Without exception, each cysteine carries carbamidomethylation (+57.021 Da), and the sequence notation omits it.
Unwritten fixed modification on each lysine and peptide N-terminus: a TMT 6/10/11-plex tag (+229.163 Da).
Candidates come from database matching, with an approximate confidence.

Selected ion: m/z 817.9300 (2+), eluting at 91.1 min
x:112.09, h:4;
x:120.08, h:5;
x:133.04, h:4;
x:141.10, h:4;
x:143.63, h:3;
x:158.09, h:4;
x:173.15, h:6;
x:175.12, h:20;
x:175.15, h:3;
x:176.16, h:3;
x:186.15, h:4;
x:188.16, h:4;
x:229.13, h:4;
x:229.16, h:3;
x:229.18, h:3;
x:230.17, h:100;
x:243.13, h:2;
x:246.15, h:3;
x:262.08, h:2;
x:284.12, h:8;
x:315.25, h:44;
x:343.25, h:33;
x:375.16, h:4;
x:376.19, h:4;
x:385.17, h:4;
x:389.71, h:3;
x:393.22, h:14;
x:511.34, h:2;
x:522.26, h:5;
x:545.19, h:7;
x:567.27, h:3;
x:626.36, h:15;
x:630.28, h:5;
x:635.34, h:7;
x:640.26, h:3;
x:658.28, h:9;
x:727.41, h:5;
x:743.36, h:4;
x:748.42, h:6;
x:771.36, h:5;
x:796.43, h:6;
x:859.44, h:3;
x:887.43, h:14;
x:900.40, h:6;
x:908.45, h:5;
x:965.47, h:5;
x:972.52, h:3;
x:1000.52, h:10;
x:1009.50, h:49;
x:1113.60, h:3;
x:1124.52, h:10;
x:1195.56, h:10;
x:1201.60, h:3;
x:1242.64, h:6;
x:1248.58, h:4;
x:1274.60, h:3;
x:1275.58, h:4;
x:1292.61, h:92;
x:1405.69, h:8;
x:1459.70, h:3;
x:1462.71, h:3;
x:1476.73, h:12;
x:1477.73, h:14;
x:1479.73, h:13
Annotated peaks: Imm-R-17 at 112.09, Imm-F at 120.08, Imm-C(cam) at 133.04, y1-17 at 158.09, y1 at 175.12, y2-17 at 229.13, cleaved tag at 230.17, int(LE) at 243.13, y2 at 246.15, int(TC) at 262.08, int(PAD) at 284.12, a1 at 315.25, b1 at 343.25, int(TCL) at 375.16, y3-17 at 376.19, int(PADT) at 385.17, y3 at 393.22, b3 at 511.34, y4 at 522.26, int(PADTC) at 545.19, b4 at 626.36, y5 at 635.34, int(PADTCL) at 658.28, b5 at 727.41, y6 at 748.42, a6 at 859.44, b6 at 887.43, y7 at 908.45, a7 at 972.52, b7 at 1000.52, y8 at 1009.50, b8 at 1113.60, y9 at 1124.52, y10 at 1195.56, b9 at 1242.64, y11-18 at 1274.60, y11-17 at 1275.58, y11 at 1292.61
First choice: LPADTCLLEFAR - 99%
Modifications: only the fixed ones; Formula: C70[13C]4H120N17[15N]O21S; Backbone bonds with an ion: 11 of 11; Source protein: Lysophosphatidylcholine acyltransferase 1 (Lpcat1, Q3TFD2); Position in protein: 325-336; Species: Mus musculus; Order not shown by the fragments: none

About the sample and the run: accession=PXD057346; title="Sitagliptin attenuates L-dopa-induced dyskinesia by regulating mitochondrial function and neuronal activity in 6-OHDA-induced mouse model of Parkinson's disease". The analysed material came from Mus musculus. Recorded for this sample: run type: fraction series; material: striatum; mixed conditions: vehicle + L-dopa and sitagliptin + L-dopa; fraction: fraction 05. The digest was prepared with trypsin. Instrument: Orbitrap Exploris 240, HCD.